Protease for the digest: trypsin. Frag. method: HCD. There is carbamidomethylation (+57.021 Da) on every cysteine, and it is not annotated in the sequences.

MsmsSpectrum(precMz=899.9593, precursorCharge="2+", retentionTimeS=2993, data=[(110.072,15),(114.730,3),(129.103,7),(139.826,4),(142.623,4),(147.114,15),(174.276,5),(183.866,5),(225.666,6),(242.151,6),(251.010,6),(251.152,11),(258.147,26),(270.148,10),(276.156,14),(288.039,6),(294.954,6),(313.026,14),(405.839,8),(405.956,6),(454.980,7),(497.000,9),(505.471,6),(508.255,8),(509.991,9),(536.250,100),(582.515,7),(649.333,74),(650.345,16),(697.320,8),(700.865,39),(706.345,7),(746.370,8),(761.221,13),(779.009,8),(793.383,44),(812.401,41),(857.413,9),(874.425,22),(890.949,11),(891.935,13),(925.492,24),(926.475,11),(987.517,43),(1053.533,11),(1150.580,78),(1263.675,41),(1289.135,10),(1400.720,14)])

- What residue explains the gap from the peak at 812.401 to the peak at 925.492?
  The gap comes to 113.091. The residue that fits is leucine or isoleucine (L/I), residue mass 113.084.

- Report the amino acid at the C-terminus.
  That is lysine (K).

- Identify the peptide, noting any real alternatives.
  #1 (ac)-NLEHLYLQNNEIEK [0.99]

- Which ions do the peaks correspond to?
  110.07	immonium H
129.10	y1-H2O
147.11	y1
242.15	a2
251.15	int(HL)
258.15	y2-H2O
270.15	b2
276.16	y2
508.26	a4
536.25	b4
649.33	b5
697.32	b11-NH3^2
700.87	y11^2
746.37	y6
812.40	b6
857.41	y7-NH3
874.43	y7
890.95	precursor-H2O^2
925.49	b7
987.52	y8
1053.53	b8
1150.58	y9
1263.68	y10
1400.72	y11

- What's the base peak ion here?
  m/z 536.250 is identified as b4, representing the first 4 residues (NLEH), charge 1+.

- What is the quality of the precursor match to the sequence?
  The theoretical value, m/z 899.9521, yields a relative error of +8.0 ppm.